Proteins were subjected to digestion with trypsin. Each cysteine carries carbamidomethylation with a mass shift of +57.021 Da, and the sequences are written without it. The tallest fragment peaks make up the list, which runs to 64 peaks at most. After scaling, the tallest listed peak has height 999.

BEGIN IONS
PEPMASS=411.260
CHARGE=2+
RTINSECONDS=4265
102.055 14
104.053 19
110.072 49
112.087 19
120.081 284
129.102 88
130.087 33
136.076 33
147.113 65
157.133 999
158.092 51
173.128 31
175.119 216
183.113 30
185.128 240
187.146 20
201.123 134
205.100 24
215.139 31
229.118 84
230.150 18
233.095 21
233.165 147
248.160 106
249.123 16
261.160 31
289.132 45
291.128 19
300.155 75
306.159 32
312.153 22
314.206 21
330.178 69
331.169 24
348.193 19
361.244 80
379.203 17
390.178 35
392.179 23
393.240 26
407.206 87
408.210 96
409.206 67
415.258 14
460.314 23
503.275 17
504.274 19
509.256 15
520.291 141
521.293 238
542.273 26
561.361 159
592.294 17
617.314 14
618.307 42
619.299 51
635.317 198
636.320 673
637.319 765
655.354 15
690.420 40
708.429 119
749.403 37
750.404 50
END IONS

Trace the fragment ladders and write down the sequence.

The precursor ion (m/z 411.260, charge 2+) has a neutral mass of 820.505 Da.

y series (read from the C-terminus; start 19.018, water plus a proton):
y1 147.113: +128.095 = K
y2 248.160: +101.047 = T
y3 361.244: +113.084 = L/I
y4 460.314: +99.070 = V
y5 561.361: +101.047 = T
y6 708.429: +147.068 = F
Delta (MH+ - last y): 113.08 = L/I

Spectrum assigned to IFTVITK (calc. 820.506 Da). The masses do not tell L from I, so that choice is not read from the ladders.

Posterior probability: 99%
Peak labels: 120.081 imm. F; 129.102 y1-H2O; 130.087 y1-NH3; 147.113 y1; 230.150 y2-H2O; 233.165 a2; 248.160 y2; 261.160 b2; 361.244 y3; 460.314 y4; 561.361 y5; 690.420 y6-H2O; 708.429 y6